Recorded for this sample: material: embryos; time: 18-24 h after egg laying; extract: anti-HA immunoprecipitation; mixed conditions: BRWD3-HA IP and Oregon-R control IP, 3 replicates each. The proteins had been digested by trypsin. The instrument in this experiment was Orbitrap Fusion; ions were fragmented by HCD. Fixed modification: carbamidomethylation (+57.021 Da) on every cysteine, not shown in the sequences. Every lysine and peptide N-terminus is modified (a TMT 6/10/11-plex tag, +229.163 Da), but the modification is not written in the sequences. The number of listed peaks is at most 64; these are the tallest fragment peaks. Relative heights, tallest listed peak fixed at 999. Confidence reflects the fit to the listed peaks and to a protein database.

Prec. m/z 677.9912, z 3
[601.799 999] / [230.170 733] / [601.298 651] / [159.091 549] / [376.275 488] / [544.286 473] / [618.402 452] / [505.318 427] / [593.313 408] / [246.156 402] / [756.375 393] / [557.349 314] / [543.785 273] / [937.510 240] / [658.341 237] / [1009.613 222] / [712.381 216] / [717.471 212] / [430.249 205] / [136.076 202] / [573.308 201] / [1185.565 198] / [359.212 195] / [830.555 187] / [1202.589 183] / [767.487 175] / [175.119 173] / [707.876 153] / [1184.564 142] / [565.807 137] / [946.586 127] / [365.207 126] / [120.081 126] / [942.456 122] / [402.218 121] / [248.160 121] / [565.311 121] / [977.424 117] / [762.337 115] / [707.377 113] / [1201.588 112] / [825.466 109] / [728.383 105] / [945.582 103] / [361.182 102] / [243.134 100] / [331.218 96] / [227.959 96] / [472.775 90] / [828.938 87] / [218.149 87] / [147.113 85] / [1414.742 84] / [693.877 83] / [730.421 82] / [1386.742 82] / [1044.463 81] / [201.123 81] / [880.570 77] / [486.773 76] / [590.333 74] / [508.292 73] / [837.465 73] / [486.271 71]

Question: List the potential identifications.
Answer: EAYYWLSQNTADDAR, 99%

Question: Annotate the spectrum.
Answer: 136.076 [Imm-Y]; 159.091 [Imm-W]; 175.119 [y1]; 230.170 [cleaved tag]; 246.156 [y2]; 331.218 [a1]; 359.212 [b1]; 361.182 [y3]; 430.249 [b2]; 593.313 [b3]; 728.383 [a4]; 756.375 [b4]; 762.337 [y7]; 942.456 [b5]; 977.424 [y9]